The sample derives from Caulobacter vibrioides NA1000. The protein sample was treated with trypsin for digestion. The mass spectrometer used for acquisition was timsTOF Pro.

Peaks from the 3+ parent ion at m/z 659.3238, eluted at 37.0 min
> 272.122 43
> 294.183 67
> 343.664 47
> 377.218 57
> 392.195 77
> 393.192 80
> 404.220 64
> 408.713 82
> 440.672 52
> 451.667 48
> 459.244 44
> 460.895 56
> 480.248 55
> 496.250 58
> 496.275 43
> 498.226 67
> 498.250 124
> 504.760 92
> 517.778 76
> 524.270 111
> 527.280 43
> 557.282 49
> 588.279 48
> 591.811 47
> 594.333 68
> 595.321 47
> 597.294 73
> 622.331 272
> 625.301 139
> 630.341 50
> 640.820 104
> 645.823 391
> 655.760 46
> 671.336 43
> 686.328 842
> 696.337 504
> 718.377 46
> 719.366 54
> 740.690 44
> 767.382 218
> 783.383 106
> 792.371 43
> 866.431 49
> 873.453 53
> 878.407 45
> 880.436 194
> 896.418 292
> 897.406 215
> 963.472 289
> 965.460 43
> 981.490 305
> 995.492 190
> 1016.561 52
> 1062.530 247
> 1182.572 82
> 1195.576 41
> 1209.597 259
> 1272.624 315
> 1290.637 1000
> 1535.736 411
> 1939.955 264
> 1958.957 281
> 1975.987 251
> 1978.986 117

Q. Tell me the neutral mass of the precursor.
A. Evaluating 3 × (m/z − 1.00728) gives 1974.950 Da.

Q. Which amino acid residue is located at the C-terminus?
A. K (lysine).

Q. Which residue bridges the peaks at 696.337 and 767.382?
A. Difference 71.045, in line with alanine (A) (residue mass 71.037).

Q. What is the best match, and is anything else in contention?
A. VM[Oxidation]RPGEPPTVEAAEAMFK (near certain, 99%)

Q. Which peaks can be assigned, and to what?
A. y12 = 1290.637, b6 = 686.328, y6 = 696.337, y12²⁺ = 645.823, y12-H2O = 1272.624, b9 = 981.490, y8 = 896.418, b9-H2O = 963.472, b6-CH4SO = 622.331, b11 = 1209.597, b10-H2O = 1062.530, y7 = 767.382, b8 = 880.436, y9 = 995.492, y5 = 625.301, y9²⁺ = 498.250, internal PPTVE = 524.270, b7 = 783.383, b12²⁺ = 640.820, b7²⁺ = 392.195, y11²⁺ = 597.294, y2 = 294.183, y4 = 496.250, b5 = 557.282, b6²⁺ = 343.664, y8-H2O = 878.407, internal EAA = 272.122

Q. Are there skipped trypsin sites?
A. No missed cleavages.

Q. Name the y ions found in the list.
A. y2, y4, y5, y6, y7, y8, y9, y11 and y12.

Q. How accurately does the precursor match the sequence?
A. That is an error of -2.4 ppm, since the calculated m/z is 659.3254.